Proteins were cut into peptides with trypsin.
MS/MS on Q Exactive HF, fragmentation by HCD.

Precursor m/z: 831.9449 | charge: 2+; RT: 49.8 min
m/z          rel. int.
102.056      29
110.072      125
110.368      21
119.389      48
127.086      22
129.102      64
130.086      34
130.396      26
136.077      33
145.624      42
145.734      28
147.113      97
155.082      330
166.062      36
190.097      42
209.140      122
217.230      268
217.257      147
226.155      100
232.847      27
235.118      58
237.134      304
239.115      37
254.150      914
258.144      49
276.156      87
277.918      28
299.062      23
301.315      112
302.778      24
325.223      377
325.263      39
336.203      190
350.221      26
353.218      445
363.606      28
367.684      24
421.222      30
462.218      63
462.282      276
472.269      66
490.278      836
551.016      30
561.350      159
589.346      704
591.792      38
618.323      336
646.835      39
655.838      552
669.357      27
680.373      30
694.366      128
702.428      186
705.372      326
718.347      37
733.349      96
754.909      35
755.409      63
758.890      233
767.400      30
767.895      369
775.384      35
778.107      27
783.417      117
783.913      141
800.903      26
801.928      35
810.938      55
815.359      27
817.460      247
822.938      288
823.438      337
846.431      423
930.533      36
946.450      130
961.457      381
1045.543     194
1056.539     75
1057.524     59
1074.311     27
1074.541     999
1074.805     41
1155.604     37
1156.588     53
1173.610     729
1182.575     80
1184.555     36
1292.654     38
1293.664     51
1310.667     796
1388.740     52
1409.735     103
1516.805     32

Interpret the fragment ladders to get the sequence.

The precursor's neutral mass is 1661.875 Da, given m/z 831.9449 and charge 2+.

The y-ion series, read from the C-terminus, with a start of 19.018 (water plus a proton):
y1 147.113: +128.095 = K
y2 276.156: +129.043 = E
y 462.218: +186.062 = a mass that would fit W, or A + D, or E + G
y 618.323: +156.105 = R
y 733.349: +115.026 = D
y 846.431: +113.082 = L/I
y 961.457: +115.026 = D
y 1074.541: +113.084 = L/I
y 1173.610: +99.069 = V
y 1310.667: +137.057 = H
y 1409.735: +99.068 = V
Delta mass, final y ion to intact peptide (MH+): 253.15 = a mass that would fit P + R

Series: b; read from: N-terminus; start: a proton (1.007):
b2 155.082: +154.075 = a mass that would fit G + P
b3 254.150: +99.068 = V
b4 353.218: +99.068 = V
b5 490.278: +137.060 = H
b6 589.346: +99.068 = V
b7 702.428: +113.082 = L/I
b8 817.460: +115.032 = D
b9 930.533: +113.073 = L/I

Sequence with mass gaps: [gap 154.075]VVHVLDLDR[gap 186.062]EK. Read L as L or I.

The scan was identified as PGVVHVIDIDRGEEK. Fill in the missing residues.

- PG: calculated 154.074, observed 154.075
- GE: calculated 186.064, observed 186.062
The peptide's calculated mass is 1661.874 Da.

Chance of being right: 99%
Peak identities: y9+ (1074.54), b3+ (254.15), b5+ (490.28), y11+ (1310.67), y10+ (1173.61), b6+ (589.35), y11++ (655.84), b4+ (353.22), y7+ (846.43), y8+ (961.46), a4+ (325.22), prec-NH3++ (823.44), y5+ (618.32), b2+ (155.08), y12++ (705.37), internal VH (237.13), prec-H2O++ (822.94), a5+ (462.28), b8+ (817.46), b14++ (758.89), internal VVH (336.20), b7+ (702.43), a6+ (561.35), y14++ 13C (783.91), b13++ (694.37), immonium H (110.07), internal VH-CO (209.14), y14++ (783.42), y12+ (1409.74), a3+ (226.16), y1+ (147.11), y6+ (733.35), y2+ (276.16), y9-H2O+ (1056.54), b5-H2O+ (472.27), y1-H2O+ (129.10), y4+ (462.22), y9-NH3+ (1057.52), y10-NH3+ (1156.59), y11-H2O+ 13C (1293.66), y2-H2O+ (258.14), y11-H2O++ (646.84), y11-H2O+ (1292.65), y10-H2O+ (1155.60), b9+ (930.53), y13++ (754.91), y1-NH3+ (130.09), immonium E (102.06), internal HVI (350.22), a2+ (127.09)